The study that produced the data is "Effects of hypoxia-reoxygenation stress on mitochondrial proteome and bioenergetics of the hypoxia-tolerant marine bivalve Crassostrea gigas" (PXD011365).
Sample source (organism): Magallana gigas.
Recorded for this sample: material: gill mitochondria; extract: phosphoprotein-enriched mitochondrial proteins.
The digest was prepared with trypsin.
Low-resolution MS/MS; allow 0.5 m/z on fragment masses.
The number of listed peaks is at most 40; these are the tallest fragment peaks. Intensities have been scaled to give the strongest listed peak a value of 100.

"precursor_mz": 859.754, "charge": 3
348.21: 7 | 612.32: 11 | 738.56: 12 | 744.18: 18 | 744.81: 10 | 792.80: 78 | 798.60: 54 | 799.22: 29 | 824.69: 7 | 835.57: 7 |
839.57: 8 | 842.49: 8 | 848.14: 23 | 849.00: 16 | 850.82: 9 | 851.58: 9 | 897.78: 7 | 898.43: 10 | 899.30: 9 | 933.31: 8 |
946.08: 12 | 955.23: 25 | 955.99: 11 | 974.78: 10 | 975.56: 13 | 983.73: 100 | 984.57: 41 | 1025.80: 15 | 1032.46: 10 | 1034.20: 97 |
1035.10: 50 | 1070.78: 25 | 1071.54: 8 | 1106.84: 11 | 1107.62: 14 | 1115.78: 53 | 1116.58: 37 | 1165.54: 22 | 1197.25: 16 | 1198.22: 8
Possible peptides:
  ALYYTGNSNADLAAAWVIENQHR [90%]
Modified residues: none
Chemical formula: C114H169N33O36
Matched intensity: 44%
Bonds covered: 6 of 22
Measured neutral mass: 2576.240 Da
What each peak is: 348.21 b3+, 612.32 b5+, 744.18 y20+++, 798.60 y21+++, 898.43 y16++, 946.08 y17-H2O++, 955.23 y17++, 983.73 y18++, 1034.20 y19++, 1115.78 y20++, 1197.25 y21++